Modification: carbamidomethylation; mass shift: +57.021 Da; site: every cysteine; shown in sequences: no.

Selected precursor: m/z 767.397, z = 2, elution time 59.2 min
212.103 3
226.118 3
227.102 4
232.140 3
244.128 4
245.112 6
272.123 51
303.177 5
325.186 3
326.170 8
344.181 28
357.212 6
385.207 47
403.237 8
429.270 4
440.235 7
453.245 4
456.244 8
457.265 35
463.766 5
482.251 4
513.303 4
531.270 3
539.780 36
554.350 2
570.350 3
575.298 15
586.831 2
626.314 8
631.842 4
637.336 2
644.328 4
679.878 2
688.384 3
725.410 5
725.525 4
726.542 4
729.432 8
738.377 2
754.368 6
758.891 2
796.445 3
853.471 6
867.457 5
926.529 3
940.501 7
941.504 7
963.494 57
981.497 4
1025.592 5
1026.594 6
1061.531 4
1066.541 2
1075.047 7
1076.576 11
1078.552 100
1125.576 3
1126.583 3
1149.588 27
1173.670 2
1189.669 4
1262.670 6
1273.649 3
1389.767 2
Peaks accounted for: 232.140 y2 +GR, 303.177 y3 +A, 440.235 y4 +H, 626.314 y5 +W, 754.368 y6 +Q, 867.457 y7 +L, 981.497 y8 +N, 1078.552 y9 +P, 539.780 y9++, 1149.588 y10 +A, 575.298 y10++, 1262.670 y11 +L, 631.842 y11++, 688.384 y12++ +I, 272.123 b2 +(carb)-DI, 385.207 b3 +L, 456.244 b4 +A, 1061.531 y9-NH3, 531.270 y9-NH3++, 244.128 a2, 357.212 a3, 758.891 precursor-NH3++, 212.103 PN internal, 325.186 PNL internal, 453.245 PNLQ internal
Ranked matches:
#1 (carb)-DILAPNLQWHAGR | 99%
Formula: C68H104N22O19 | Protein: Dynein axonemal assembly factor 5 (DNAAF5, Q86Y56) | Taxon: Homo sapiens | Measured neutral mass: 1532.779 Da

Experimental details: The material is from Homo sapiens. The sample: strain: BT-474; material: cultured breast cancer cells; extract: full proteome, hydrophilic strong anion exchange fractionation; fraction: 6. Peptides were produced with trypsin as the protease. Ions fragmented via HCD.